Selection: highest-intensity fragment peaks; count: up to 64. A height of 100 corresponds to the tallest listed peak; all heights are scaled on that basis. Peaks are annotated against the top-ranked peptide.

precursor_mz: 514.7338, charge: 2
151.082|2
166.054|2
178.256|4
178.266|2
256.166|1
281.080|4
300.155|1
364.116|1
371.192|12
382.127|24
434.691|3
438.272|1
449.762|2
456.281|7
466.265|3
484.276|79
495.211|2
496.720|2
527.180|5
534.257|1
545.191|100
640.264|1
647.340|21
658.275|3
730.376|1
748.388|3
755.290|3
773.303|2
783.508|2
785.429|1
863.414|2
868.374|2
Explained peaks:
y1 +M(+15.99)	166.054
y2 +D	281.080
y3 +T	382.127
y4 +Y	545.191
y5 +I	658.275
y6 +D	773.303
b3 +AAI	256.166
b4 +D	371.192
b5 +I	484.276
b6 +Y	647.340
b7 +T	748.388
b8 +D	863.414
y3-H2O	364.116
y4-H2O	527.180
y5-H2O	640.264
y6-H2O	755.290
y7-H2O	868.374
b5-H2O	466.265
b7-H2O	730.376
a5	456.281
internal AID	300.155
Shortlist: {"AAIDIYTDM(+15.99)": "99%"}
Modified residues: oxidation on M9 | Elemental formula: C44H69N9O17S | Theoretical neutral mass: 1027.4532 Da | Explained intensity: 93% | Backbone bonds with an ion: 6 of 8 | From protein: Beta-soluble NSF attachment protein (NAPB, Q9H115) | Protein's organism: Homo sapiens | Neutral mass: 1027.453 Da

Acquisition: The sample material stems from Homo sapiens. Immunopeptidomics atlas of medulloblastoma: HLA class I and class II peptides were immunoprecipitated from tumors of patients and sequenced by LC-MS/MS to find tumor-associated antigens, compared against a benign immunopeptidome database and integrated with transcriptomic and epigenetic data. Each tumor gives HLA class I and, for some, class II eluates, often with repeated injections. The sample: material: brain tumor tissue; clinical group: medulloblastoma; extract: HLA class I immunoprecipitation (W6/32). Sample preparation did not include digestion with a protease. For these measurements the instrument was Orbitrap Fusion Lumos and fragmentation was done by CID.